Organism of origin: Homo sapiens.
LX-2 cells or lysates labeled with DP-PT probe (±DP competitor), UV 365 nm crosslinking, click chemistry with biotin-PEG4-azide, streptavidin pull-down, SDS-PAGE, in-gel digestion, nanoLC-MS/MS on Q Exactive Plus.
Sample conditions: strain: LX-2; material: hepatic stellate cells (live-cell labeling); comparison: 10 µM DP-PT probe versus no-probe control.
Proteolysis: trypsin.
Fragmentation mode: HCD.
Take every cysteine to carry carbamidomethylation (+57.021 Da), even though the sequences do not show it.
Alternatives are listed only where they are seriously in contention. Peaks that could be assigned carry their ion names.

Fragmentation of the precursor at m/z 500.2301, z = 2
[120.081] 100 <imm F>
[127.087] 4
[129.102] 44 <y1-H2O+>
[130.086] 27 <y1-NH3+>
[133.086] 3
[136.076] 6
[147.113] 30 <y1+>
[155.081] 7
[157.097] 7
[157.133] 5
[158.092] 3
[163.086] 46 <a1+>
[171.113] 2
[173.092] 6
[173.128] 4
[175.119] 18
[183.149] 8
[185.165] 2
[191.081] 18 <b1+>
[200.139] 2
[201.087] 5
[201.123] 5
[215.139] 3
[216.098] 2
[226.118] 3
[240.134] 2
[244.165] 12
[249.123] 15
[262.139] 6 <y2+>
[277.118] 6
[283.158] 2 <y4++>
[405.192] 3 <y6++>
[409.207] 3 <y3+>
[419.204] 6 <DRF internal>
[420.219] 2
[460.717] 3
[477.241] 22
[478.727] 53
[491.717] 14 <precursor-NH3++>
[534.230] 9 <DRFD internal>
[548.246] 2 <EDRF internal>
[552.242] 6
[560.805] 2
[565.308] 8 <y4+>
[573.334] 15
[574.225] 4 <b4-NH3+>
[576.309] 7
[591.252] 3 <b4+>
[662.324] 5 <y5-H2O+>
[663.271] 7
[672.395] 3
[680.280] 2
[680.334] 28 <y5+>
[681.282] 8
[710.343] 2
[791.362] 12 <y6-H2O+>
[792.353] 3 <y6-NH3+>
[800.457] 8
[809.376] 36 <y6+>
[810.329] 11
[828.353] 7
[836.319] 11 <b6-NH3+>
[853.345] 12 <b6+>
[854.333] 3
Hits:
* [Carbamyl]-FEDRFDK - 90%
Mods: carbamylation on the N-terminus
Elemental formula: C44H62N12O15
Mass error: -0.1 ppm
Cleavages seen: 6 of 6
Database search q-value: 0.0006
Protein's organism: Homo sapiens
Measured neutral mass: 998.446 Da
Residues whose order the peaks leave open: none